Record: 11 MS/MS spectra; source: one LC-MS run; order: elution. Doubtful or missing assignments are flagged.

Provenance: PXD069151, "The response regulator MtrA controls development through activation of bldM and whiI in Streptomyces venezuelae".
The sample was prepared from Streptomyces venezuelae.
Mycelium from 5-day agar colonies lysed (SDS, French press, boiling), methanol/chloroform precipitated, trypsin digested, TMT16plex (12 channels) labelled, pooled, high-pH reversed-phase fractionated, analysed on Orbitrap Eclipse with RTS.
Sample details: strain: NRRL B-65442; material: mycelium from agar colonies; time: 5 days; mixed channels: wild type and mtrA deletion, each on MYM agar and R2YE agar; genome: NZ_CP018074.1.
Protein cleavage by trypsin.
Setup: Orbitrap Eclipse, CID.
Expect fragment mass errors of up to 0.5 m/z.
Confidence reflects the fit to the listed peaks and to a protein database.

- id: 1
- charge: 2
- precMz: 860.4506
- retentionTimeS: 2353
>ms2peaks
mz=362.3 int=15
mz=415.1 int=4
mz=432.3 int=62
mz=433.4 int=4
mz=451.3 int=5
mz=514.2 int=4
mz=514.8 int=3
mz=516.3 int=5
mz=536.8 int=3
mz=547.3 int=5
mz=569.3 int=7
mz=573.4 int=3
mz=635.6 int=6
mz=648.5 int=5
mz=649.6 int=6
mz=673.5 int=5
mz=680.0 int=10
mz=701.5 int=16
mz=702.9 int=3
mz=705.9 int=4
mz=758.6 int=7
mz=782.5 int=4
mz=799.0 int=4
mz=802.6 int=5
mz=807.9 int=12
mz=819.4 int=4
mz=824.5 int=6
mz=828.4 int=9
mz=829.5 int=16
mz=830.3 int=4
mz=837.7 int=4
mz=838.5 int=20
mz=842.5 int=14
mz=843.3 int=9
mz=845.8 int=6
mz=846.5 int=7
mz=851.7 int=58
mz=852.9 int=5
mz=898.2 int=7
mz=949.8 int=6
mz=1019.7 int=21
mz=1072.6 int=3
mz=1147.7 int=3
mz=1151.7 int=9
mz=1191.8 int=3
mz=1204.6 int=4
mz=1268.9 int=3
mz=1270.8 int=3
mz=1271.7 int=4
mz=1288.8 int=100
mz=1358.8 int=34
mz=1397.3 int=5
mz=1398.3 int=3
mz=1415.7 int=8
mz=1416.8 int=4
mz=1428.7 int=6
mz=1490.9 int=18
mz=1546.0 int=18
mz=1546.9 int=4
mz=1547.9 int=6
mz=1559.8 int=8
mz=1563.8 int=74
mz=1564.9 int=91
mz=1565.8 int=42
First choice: [+304.2071]-GPGGQGVNTTDSAVR
Conf.: 0.99
Mods: a TMTpro tag on the N-terminus; Chemical formula: C64[13C]7H119N21[15N]2O26; Calculated monoisotopic mass: 1718.8872 Da; Cleavages seen: 9 of 14
Assigned peaks: 362.3: b_1; 432.3: y_4; 433.4: y_4 M+1; 516.3: b_3; 547.3: y_5; 573.4: b_4; 648.5: y_6; 673.5: a_5; 680.0: y_14^2; 701.5: b_5; 758.6: b_6; 829.5: a_7; 846.5: y_8-NH3; 851.7: precursor-H2O^2; 1019.7: y_10; 1072.6: b_9; 1147.7: y_11; 1204.6: y_12; 1270.8: b_11-H2O; 1271.7: b_11-NH3; 1288.8: b_11; 1358.8: y_14; 1428.7: b_13-H2O; 1546.0: b_14; 1546.9: b_14 M+1

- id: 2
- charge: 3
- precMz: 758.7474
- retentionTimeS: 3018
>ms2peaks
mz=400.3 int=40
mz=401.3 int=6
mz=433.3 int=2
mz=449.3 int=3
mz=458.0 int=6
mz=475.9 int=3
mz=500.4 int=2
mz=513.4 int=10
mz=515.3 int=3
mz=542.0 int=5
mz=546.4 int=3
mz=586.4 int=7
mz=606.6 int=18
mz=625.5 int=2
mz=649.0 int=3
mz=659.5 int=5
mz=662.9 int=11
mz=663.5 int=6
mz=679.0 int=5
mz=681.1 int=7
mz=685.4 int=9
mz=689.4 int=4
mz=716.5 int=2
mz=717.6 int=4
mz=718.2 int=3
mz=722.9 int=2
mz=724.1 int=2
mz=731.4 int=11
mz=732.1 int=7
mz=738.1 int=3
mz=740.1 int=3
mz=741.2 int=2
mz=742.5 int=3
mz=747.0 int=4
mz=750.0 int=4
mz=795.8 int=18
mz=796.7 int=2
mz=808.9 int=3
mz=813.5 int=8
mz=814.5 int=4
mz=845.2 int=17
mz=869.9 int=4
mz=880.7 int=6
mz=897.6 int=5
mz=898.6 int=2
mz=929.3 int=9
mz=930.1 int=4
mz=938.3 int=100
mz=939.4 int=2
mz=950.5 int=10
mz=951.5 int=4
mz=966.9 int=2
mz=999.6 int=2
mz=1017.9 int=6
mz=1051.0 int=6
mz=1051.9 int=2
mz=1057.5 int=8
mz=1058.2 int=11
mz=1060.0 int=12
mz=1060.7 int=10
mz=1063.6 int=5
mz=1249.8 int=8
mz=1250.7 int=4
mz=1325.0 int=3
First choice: [+304.2071]-QLLTHQGELHQVADGPAR
Conf.: 0.99
Mods: a TMTpro tag on the N-terminus; Chemical formula: C92[13C]7H161N29[15N]2O30; Calculated monoisotopic mass: 2273.2201 Da; Cleavages seen: 12 of 17
Assigned peaks: 400.3: y_4; 401.3: y_4 M+1; 433.3: b_1; 475.9: y_9^2; 513.4: b_6^2; 515.3: y_5; 546.4: b_2; 586.4: y_6; 606.6: b_8^2; 625.5: y_12^2; 659.5: b_3; 662.9: b_9^2; 685.4: y_7; 689.4: y_13^2; 731.4: b_10^2; 795.8: b_11^2; 813.5: y_8; 814.5: y_8 M+1; 845.2: b_12^2; 897.6: b_5; 898.6: b_5 M+1; 929.3: b_14-H2O^2; 938.3: b_14^2; 950.5: y_9; 951.5: y_9 M+1; 1063.6: y_10; 1249.8: y_12; 1250.7: y_12 M+1; 1325.0: b_9

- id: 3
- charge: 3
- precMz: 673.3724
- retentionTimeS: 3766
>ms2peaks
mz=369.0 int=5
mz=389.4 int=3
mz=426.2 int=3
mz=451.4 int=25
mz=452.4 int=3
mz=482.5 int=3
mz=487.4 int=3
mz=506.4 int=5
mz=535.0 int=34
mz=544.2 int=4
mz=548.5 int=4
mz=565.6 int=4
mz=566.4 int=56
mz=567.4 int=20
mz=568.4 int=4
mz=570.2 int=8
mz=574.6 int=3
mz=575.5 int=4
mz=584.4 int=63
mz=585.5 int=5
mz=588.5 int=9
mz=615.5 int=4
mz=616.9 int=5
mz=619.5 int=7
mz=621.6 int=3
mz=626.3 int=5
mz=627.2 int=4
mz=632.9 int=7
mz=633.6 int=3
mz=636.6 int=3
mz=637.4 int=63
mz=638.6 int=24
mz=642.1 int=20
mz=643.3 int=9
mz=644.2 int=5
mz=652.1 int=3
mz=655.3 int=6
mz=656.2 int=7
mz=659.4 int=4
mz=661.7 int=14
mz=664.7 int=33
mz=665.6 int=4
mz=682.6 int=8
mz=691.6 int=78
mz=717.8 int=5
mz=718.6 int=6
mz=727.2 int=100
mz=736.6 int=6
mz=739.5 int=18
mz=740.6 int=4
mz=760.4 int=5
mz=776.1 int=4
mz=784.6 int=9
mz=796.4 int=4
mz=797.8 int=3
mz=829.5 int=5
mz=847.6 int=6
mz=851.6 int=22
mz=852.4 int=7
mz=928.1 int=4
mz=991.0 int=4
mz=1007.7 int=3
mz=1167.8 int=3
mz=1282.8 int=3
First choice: [+304.2071]-ASYIGSQGVDVADK[+304.2071]
Conf.: 0.99
Mods: a TMTpro tag on the N-terminus and a TMTpro tag on K14; Chemical formula: C76[13C]14H146N18[15N]4O29; Calculated monoisotopic mass: 2017.0977 Da; Cleavages seen: 9 of 13
Assigned peaks: 451.4: y_1; 452.4: y_1 M+1; 506.4: b_7^2; 535.0: b_8^2; 548.5: y_2-H2O; 566.4: y_2; 567.4: y_2 M+1; 584.4: b_9^2; 619.5: y_3-H2O; 637.4: y_3; 638.6: y_3 M+1; 642.1: b_10^2; 682.6: b_11-H2O^2; 691.6: b_11^2; 727.2: b_12^2; 736.6: y_4; 739.5: b_4; 740.6: b_4 M+1; 784.6: b_13^2; 796.4: b_5; 851.6: y_5; 1007.7: y_7; 1167.8: b_9; 1282.8: b_10

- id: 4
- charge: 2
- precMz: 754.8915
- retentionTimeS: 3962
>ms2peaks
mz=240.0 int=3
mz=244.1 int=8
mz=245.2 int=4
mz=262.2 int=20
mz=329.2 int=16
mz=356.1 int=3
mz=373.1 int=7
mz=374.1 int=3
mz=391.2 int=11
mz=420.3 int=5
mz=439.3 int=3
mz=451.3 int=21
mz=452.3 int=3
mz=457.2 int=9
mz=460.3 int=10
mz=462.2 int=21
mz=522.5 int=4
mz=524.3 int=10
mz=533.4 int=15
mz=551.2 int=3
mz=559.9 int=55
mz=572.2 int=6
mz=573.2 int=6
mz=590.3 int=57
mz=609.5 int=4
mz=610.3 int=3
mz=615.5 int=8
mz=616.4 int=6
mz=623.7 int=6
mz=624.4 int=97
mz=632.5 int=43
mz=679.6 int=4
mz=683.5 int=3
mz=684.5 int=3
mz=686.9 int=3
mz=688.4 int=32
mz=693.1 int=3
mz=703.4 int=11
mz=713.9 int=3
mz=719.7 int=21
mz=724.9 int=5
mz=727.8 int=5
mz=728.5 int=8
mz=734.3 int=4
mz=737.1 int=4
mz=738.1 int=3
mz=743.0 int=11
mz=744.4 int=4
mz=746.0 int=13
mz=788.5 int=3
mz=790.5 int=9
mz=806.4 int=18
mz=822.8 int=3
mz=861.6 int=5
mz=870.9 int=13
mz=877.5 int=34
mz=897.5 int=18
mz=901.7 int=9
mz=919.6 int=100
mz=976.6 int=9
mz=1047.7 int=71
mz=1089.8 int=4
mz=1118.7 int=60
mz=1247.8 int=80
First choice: [+304.2071]-DIVSSIQAEQD
Conf.: 0.99
Mods: a TMTpro tag on the N-terminus; Chemical formula: C57[13C]7H106N14[15N]2O25; Calculated monoisotopic mass: 1507.7691 Da; Cleavages seen: 9 of 10
Assigned peaks: 244.1: y_2-H2O; 262.2: y_2; 391.2: y_3; 420.3: b_1; 462.2: y_4; 533.4: b_2; 572.2: y_5-H2O; 590.3: y_5; 615.5: b_3-NH3; 632.5: b_3; 703.4: y_6; 719.7: b_4; 746.0: precursor-H2O^2; 788.5: b_5-H2O; 790.5: y_7; 877.5: y_8; 901.7: b_6-H2O; 919.6: b_6; 976.6: y_9; 1047.7: b_7; 1118.7: b_8; 1247.8: b_9

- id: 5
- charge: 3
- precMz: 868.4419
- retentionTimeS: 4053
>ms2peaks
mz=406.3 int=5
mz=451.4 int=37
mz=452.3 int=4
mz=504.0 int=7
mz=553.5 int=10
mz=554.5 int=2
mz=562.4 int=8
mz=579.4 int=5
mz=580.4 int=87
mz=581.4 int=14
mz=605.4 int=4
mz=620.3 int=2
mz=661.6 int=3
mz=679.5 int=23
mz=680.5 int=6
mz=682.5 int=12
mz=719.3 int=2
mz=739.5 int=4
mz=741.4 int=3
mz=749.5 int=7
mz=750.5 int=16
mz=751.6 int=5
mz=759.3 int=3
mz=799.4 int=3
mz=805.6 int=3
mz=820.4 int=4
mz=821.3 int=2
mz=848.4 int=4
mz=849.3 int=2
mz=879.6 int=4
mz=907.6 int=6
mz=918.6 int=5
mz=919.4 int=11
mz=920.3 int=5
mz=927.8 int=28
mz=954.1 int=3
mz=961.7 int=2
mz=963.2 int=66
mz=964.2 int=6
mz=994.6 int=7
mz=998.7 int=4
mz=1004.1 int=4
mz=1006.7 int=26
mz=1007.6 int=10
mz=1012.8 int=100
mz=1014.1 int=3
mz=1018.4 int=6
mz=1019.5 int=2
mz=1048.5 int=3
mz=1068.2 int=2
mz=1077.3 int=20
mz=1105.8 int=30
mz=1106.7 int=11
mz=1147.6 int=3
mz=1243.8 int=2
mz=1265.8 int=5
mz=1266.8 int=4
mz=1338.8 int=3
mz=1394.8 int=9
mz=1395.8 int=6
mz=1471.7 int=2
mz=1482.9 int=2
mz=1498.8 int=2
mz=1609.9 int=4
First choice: [+304.2071]-TFEGPAVVC[+57.0215]ESQDEAVEK[+304.2071]
Conf.: 0.99
Mods: a TMTpro tag on the N-terminus, carbamidomethylation on C9 and a TMTpro tag on K18; Chemical formula: C100[13C]14H181N23[15N]4O39S; Calculated monoisotopic mass: 2602.3082 Da; Cleavages seen: 14 of 17
Assigned peaks: 406.3: b_1; 451.4: y_1; 452.3: y_1 M+1; 553.5: b_2 or b_8^2; 580.4: y_2; 581.4: y_2 M+1; 605.4: y_8^2; 679.5: y_3; 680.5: y_3 M+1; 682.5: b_3; 739.5: b_4; 750.5: y_4; 751.6: y_4 M+1; 799.4: y_11^2; 805.6: b_12^2; 879.6: y_5; 907.6: b_6; 918.6: b_14-H2O^2; 927.8: b_14^2; 954.1: b_15-H2O^2; 961.7: y_15^2; 963.2: b_15^2; 994.6: y_6; 1006.7: b_7; 1007.6: b_7 M+1; 1012.8: b_16^2; 1068.2: b_17-H2O^2; 1077.3: b_17^2; 1105.8: b_8; 1106.7: b_8 M+1; 1265.8: b_9; 1266.8: b_9 M+1; 1338.8: y_9; 1394.8: b_10; 1395.8: b_10 M+1; 1498.8: y_10; 1609.9: b_12

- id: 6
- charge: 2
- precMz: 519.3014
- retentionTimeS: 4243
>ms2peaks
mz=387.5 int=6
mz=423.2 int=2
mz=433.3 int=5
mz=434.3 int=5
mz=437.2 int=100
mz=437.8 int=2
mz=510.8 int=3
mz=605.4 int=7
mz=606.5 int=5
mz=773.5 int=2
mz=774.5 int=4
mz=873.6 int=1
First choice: [+304.2071]-ATGAPAVF
Conf.: 0.80
Assigned peaks: 433.3: y_4; 605.4: b_4; 773.5: b_6

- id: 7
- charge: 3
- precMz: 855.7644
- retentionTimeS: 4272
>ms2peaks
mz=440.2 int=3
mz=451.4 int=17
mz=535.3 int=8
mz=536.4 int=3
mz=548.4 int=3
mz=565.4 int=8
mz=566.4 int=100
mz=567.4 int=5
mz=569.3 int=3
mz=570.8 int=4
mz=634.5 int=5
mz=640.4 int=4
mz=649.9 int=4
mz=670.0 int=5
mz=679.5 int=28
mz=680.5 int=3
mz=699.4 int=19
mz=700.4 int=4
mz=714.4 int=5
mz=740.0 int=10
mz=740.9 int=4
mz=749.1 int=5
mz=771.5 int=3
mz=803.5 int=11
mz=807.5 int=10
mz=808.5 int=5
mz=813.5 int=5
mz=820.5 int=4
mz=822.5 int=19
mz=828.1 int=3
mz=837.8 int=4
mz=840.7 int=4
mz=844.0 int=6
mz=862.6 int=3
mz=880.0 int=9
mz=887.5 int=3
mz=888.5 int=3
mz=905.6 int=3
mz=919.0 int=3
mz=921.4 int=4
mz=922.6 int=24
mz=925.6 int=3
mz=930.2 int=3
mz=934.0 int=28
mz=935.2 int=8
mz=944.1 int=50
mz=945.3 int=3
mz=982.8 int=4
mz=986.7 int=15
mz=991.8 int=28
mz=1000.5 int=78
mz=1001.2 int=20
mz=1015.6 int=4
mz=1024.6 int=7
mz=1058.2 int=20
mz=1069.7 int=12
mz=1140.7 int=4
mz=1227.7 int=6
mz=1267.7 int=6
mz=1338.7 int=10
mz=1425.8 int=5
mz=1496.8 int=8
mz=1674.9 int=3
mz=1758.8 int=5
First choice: VLHDAYPDLNEASAFDQIDK[+304.2071]
Conf.: 0.99
Mods: a TMTpro tag on K20; Chemical formula: C108[13C]7H174N26[15N]2O38; Calculated monoisotopic mass: 2564.2719 Da; Cleavages seen: 14 of 19
Assigned peaks: 451.4: y_1; 535.3: y_6^2; 536.4: b_5; 548.4: y_2-H2O; 566.4: y_2; 567.4: y_2 M+1; 634.5: b_11^2; 649.9: y_9^2; 670.0: b_12^2; 679.5: y_3; 680.5: y_3 M+1; 699.4: b_6; 700.4: b_6 M+1; 714.4: y_10^2; 740.0: b_14-H2O^2; 749.1: b_14^2; 771.5: y_11^2; 807.5: y_4; 808.5: y_4 M+1; 813.5: b_15-H2O^2; 822.5: b_15^2; 828.1: y_12^2; 880.0: b_16^2; 905.6: y_5-NH3; 922.6: y_5; 934.0: y_14^2; 944.1: b_17^2; 991.8: b_18-H2O^2; 1000.5: b_18^2; 1015.6: y_15^2; 1024.6: b_9; 1058.2: b_19^2; 1069.7: y_6; 1140.7: y_7; 1227.7: y_8; 1267.7: b_11; 1338.7: b_12; 1425.8: b_13; 1496.8: b_14; 1758.8: b_16

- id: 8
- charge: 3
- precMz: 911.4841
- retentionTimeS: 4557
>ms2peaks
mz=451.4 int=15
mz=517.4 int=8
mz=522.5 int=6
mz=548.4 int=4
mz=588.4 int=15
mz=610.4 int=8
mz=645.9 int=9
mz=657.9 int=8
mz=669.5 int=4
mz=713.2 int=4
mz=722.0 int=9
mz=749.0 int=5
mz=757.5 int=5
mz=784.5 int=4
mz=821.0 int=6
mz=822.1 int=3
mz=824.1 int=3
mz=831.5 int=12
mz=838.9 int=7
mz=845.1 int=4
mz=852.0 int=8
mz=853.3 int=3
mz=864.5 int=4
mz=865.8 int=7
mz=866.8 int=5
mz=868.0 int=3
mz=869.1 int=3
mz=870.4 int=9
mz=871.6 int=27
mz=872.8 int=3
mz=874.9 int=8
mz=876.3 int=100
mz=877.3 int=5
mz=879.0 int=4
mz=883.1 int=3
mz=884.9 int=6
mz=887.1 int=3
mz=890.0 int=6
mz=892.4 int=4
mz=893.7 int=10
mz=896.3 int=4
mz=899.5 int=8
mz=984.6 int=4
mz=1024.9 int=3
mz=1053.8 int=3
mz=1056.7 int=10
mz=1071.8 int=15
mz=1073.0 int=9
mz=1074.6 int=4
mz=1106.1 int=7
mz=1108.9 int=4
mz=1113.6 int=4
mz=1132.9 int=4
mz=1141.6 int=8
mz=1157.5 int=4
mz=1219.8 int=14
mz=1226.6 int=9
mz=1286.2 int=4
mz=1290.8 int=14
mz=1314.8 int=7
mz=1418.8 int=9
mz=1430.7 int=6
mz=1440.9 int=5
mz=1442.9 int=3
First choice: [+304.2071]-IVAPGNAEYAQN[+0.9840]QSLSDFAK[+304.2071]
Conf.: 0.60
Runners-up: [+304.2071]-IVAPGNAEYAQNQ[+0.9840]SLSDFAK[+304.2071] 0.40
Assigned peaks (top candidate): 451.4: y_1; 517.4: b_2; 522.5: y_2; 588.4: b_3; 645.9: b_10^2; 657.9: y_9^2; 669.5: y_3; 722.0: y_10^2; 757.5: y_11^2; 784.5: y_4; 831.5: b_13^2; 838.9: y_12^2; 871.6: y_5; 984.6: y_6; 1056.7: b_8; 1071.8: y_7; 1106.1: b_18^2; 1141.6: b_19^2; 1219.8: b_9; 1290.8: b_10; 1314.8: y_9; 1418.8: b_11; 1442.9: y_10

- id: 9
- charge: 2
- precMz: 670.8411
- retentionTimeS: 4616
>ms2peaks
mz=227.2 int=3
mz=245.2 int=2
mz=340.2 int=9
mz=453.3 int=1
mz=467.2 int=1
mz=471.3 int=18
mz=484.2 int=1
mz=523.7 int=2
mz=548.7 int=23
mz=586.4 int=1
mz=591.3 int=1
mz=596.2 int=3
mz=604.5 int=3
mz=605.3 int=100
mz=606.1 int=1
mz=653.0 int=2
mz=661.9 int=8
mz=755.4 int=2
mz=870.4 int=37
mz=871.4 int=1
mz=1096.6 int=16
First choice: [+304.2071]-AM[+15.9949]MTDPELL
Conf.: 0.65
Runners-up: [+304.2071]-AMM[+15.9949]TDPELL 0.25
Assigned peaks (top candidate): 227.2: y_2-H2O; 245.2: y_2; 453.3: y_4-H2O; 471.3: y_4; 661.9: precursor-H2O^2; 755.4: b_4; 870.4: b_5; 871.4: b_5 M+1; 1096.6: b_7

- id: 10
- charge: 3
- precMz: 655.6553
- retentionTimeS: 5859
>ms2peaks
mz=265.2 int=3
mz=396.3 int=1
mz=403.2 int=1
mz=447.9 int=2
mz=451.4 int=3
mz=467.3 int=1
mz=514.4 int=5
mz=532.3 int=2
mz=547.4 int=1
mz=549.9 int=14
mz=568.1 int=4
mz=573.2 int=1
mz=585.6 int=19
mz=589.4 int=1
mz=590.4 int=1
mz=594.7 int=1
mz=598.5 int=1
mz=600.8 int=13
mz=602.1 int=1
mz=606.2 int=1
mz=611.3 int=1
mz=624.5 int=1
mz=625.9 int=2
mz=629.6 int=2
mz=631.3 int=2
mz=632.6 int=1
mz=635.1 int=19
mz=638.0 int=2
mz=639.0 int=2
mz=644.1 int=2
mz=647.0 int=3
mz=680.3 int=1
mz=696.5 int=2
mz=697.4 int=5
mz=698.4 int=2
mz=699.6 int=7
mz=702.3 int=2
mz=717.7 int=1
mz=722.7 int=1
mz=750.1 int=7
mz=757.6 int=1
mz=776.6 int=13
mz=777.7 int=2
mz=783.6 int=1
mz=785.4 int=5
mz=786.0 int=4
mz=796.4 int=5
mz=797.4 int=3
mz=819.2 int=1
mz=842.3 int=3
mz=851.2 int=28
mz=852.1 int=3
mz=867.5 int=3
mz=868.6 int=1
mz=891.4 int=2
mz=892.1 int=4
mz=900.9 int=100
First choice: [+304.2071]-YDLSEDAAVETAMVF
Conf.: 0.90
Mods: a TMTpro tag on the N-terminus; Chemical formula: C81[13C]7H134N16[15N]2O30S; Calculated monoisotopic mass: 1963.9410 Da; Cleavages seen: 8 of 14
Assigned peaks: 265.2: y_2; 549.9: b_7^2; 585.6: b_8^2; 625.9: b_9-H2O^2; 635.1: b_9^2; 697.4: y_6; 698.4: y_6 M+1; 699.6: b_10^2; 750.1: b_11^2; 776.6: b_12-H2O^2; 785.4: b_12^2; 796.4: y_7; 797.4: y_7 M+1; 851.2: b_13^2; 867.5: y_8; 868.6: y_8 M+1; 900.9: b_14^2

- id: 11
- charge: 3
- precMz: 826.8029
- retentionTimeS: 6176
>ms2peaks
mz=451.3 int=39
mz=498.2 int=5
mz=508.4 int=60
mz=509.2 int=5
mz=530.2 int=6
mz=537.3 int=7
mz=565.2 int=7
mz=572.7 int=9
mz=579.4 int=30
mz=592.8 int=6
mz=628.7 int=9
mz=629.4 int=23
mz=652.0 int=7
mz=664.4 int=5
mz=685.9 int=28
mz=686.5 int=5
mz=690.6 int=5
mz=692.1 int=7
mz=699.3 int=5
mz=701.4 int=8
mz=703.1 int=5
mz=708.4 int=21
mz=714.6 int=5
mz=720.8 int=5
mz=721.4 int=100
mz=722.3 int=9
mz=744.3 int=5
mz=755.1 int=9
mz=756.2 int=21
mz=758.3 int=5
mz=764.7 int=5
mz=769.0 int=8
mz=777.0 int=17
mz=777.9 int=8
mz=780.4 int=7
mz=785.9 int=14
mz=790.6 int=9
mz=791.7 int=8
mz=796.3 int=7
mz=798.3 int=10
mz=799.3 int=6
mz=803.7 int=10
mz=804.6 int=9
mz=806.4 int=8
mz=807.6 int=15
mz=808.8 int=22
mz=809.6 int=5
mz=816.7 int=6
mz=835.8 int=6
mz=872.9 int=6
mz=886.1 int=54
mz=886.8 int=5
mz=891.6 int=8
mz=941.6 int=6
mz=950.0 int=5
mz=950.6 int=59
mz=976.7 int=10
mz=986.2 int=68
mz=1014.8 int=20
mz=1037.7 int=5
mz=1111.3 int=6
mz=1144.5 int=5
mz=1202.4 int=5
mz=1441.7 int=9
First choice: [+304.2071]-ATAPADIEALLASEIEAGK[+304.2071]
Conf.: 0.90
Mods: a TMTpro tag on the N-terminus and a TMTpro tag on K19; Chemical formula: C97[13C]14H186N22[15N]4O36; Calculated monoisotopic mass: 2477.3874 Da; Cleavages seen: 8 of 18
Assigned peaks: 451.3: y_1; 508.4: y_2; 572.7: b_9^2; 579.4: y_3; 629.4: b_10^2; 685.9: b_11^2; 708.4: y_4; 721.4: b_12^2; 756.2: b_13-H2O^2; 886.1: b_15^2; 941.6: b_16-H2O^2; 950.6: y_6 or b_16^2; 986.2: b_17^2; 1014.8: b_18^2; 1037.7: y_7; 1144.5: b_9